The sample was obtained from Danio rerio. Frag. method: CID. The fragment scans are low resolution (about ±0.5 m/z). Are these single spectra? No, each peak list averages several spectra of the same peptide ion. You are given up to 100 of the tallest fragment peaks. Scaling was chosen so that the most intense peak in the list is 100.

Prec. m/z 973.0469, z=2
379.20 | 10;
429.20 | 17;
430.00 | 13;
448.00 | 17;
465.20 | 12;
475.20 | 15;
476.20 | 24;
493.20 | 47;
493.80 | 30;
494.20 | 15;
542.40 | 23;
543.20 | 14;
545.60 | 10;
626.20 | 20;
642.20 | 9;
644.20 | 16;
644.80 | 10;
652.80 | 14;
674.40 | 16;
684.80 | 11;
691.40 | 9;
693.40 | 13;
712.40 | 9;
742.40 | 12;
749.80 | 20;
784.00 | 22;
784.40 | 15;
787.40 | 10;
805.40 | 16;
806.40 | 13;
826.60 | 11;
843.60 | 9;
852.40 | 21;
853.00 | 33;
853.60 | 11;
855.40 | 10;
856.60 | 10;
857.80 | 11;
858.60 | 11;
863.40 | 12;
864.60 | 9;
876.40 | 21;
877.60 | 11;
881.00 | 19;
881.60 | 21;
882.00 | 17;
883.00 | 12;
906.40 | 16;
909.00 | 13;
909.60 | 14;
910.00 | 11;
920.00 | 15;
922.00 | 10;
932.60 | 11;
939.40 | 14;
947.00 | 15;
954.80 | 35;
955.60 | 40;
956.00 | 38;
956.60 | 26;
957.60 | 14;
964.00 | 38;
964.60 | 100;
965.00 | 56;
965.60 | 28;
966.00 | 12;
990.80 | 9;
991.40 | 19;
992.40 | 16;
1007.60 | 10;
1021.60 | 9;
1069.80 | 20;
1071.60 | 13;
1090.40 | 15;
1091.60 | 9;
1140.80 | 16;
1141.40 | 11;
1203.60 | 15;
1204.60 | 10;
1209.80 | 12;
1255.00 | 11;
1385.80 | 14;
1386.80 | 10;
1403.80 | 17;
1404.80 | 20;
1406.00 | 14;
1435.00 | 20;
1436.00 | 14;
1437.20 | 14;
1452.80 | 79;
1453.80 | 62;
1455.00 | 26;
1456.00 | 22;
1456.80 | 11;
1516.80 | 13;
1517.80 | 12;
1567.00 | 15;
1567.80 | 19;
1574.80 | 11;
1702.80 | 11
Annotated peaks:
mz,ion
429.20,y4+
542.40,y5+
742.40,y7+
954.80,y9+
1069.80,y10+
1140.80,y11+
1452.80,y14+
1567.00,y15+
784.00,y15++
881.00,y17++
379.20,b4+
493.20,b5+
691.40,b7+
805.40,b8+
876.40,b9+
991.40,b10+
1203.60,b12+
1403.80,b14+
1516.80,b15+
475.20,b5-H2O+
476.20,b5-NH3+
674.40,b7-NH3+
787.40,b8-H2O+
1385.80,b14-H2O+
465.20,a5+
964.00,prec-H2O++
965.00,prec-NH3++
877.60,b9+ isotope
1204.60,b12+ isotope
1386.80,b14-H2O+ isotope
1453.80,y14+ isotope
1517.80,b15+ isotope
Potential peptides:
  ALGHNPTNADVLTVLGKPK: 0.99
Modifications: none
Elemental formula: C86H145N25O26
Monoisotopic mass: 1944.0793 Da
Backbone bonds with an ion: 10 of 18
Order not shown by the fragments: A1-L2, G3-H4, P6-T7, V11-L12, T13-V14, G16-K19